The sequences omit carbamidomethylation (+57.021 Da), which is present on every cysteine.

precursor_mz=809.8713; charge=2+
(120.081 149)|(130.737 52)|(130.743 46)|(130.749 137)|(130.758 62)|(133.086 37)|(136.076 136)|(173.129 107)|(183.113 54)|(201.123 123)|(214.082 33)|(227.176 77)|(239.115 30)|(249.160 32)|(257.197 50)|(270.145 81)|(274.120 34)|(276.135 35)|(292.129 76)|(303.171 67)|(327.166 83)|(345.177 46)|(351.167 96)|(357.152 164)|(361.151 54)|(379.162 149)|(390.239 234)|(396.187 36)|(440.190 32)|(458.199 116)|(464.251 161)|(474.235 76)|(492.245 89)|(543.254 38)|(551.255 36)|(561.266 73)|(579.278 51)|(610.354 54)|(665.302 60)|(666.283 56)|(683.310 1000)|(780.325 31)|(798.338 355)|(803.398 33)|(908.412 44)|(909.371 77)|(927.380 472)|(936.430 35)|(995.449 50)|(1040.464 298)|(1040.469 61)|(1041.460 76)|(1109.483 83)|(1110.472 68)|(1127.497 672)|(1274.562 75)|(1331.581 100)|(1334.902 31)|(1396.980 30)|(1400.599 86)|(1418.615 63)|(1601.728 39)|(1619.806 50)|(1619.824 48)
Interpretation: LSSGFSLEDPQTHSN - 99%
Modified residues: none
Chemical formula: C68H103N19O27
Theoretical neutral mass: 1617.7271 Da
Precursor mass error: +0.6 ppm
Bonds covered: 10 of 14
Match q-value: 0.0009
Precursor neutral mass: 1617.728 Da
Order not shown by the fragments: L1-S2, P10-Q11, H13-N15
Marked peaks:
120.08,imm F
173.13,a2
183.11,b2-H2O
201.12,b2
239.12,int TH
270.15,b3-H2O
274.12,int SGF-H2O
292.13,int SGF
327.17,b4-H2O
345.18,b4
357.15,y3
379.16,int SSGF
440.19,y4-H2O
458.20,y4
464.25,a5
474.24,b5-H2O
492.25,b5
551.26,int PQTHS
561.27,b6-H2O
579.28,b6
665.30,y6-H2O
666.28,y6-NH3
683.31,y6
780.33,y7-H2O
798.34,y7
803.40,b8-H2O
909.37,y8-H2O
927.38,y8
936.43,b9
1040.46,y9
1041.46,y9 isotope
1109.48,y10-H2O
1110.47,y10-NH3
1127.50,y10
1274.56,y11
1331.58,y12
1400.60,y13-H2O
1418.62,y13

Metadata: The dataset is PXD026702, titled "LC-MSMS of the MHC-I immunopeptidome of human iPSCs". organism=Homo sapiens. Which protease was used? None; the peptides were measured undigested. MS/MS acquired on Q Exactive HF.